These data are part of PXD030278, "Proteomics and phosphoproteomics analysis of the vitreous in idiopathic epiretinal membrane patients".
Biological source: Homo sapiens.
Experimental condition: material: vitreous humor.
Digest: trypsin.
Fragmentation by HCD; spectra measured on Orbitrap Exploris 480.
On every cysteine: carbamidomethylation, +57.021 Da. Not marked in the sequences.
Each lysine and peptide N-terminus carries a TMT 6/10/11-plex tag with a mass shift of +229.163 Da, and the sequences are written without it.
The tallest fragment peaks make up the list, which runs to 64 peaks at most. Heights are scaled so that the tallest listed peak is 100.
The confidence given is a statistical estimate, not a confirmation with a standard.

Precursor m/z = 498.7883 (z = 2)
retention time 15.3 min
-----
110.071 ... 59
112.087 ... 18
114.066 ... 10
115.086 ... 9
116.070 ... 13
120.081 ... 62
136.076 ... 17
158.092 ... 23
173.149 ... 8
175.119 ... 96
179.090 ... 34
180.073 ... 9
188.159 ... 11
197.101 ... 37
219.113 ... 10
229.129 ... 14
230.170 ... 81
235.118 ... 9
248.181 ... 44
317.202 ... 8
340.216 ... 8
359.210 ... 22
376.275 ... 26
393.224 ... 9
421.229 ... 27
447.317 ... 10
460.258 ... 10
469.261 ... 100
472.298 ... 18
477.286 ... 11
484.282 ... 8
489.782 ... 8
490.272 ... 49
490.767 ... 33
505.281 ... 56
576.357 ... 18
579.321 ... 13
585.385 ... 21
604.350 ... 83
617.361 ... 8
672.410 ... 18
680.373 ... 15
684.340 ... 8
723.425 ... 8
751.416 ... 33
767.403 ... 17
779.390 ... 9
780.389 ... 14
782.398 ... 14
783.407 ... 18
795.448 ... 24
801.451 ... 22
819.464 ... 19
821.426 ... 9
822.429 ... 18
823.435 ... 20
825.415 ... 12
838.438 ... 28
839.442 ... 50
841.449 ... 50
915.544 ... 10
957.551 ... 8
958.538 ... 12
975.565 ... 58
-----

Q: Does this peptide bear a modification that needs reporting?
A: No, none.

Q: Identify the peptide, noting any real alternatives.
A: STSVFAR
Posterior probability: 0.99
Other contenders: nothing close

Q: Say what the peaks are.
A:
y1 175.119
b4 604.350
intact tag 230.170
immonium F 120.081
b3 505.281
parent-NH3++ 490.272
b5 751.416
y1-NH3 158.092
a4 576.357
immonium R-NH3 112.087
y6 680.373
y2-NH3 229.129
y5 579.321
a3 477.286
y3 393.224
b1 317.202
a5 723.425
parent-H2O++ 489.782